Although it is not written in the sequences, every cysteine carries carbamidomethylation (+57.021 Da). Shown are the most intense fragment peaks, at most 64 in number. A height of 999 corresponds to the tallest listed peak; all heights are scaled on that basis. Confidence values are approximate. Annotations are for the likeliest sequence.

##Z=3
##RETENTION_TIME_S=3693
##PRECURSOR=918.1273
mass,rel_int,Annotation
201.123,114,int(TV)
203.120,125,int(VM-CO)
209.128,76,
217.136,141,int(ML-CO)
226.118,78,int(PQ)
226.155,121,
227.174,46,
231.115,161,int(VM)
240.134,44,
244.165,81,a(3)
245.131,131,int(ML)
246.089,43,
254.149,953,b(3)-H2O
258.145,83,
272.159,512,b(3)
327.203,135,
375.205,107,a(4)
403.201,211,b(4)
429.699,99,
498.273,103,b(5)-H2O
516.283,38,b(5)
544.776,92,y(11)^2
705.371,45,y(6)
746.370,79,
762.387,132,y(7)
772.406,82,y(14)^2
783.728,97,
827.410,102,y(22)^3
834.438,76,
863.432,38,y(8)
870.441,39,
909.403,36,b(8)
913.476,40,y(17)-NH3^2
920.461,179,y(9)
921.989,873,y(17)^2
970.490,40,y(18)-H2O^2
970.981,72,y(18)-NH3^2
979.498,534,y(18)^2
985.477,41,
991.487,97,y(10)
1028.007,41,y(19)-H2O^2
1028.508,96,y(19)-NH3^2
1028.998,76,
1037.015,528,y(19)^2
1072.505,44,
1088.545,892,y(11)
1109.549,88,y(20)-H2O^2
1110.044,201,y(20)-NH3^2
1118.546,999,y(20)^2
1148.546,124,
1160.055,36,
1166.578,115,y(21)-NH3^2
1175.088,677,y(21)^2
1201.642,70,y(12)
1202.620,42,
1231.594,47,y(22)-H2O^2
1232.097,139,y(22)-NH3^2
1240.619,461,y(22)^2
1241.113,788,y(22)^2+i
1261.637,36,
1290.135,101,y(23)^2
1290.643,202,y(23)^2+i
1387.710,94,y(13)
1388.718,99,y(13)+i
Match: ATVMLYDDGNKRWLPAGTGPQAFSR picked at isotope +1
Chance of being right: 0.90
Alternative assignments: none close
Mods: none
Share of listed intensity explained: 89%
Bonds covered: 16 of 24
Protein: Vasodilator-stimulated phosphoprotein (VASP, P50552)
Location: 11-35
Residues whose order the peaks leave open: A1-T2, G9-K11, P20-R25

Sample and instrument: The sample was taken from Homo sapiens. Sample conditions: clinical group: rheumatoid arthritis; material: CD14+ monocytes; method: LC-MS/MS Q Exactive. Enzyme: trypsin. These are HCD spectra.